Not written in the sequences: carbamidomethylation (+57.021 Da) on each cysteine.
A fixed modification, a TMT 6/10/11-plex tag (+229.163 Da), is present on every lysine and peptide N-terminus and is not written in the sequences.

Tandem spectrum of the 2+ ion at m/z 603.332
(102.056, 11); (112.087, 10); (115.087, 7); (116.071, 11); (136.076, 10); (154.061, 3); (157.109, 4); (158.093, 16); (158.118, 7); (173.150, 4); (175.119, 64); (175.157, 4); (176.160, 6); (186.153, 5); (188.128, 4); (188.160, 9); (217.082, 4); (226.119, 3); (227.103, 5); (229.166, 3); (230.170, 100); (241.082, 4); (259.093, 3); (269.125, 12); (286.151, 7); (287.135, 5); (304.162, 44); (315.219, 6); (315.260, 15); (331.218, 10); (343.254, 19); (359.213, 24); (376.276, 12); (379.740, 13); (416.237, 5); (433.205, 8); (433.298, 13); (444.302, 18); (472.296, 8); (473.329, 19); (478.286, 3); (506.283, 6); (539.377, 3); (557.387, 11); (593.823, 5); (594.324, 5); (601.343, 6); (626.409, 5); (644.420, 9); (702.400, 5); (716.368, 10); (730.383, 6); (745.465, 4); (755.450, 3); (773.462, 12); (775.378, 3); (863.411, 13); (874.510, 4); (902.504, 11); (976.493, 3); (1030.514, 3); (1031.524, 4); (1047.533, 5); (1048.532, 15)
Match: ITLSEEER
Estimated confidence: confident
Lower-ranked matches: nothing close
Theoretical neutral mass: 1204.6502 Da
Cleavages seen: 7 of 7
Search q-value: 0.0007
Observed mass: 1204.649 Da
Stretches of unproven order: none
Peak identities: 175.119 y1, 304.162 y2, 433.205 y3, 863.411 y7, 343.254 b1, 444.302 b2, 557.387 b3, 644.420 b4, 773.462 b5, 902.504 b6, 157.109 y1-H2O, 158.093 y1-NH3, 286.151 y2-H2O, 287.135 y2-NH3, 539.377 b3-H2O, 626.409 b4-H2O, 755.450 b5-H2O, 315.260 a1, 745.465 a5, 874.510 a6, 594.324 precursor-H2O^2, 102.056 Imm-E, 112.087 Imm-R-NH3, 230.170 whole tag

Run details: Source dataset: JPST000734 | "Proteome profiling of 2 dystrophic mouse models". The sample originates from Mus musculus. Digestion protease: trypsin. These are HCD spectra acquired on Q Exactive.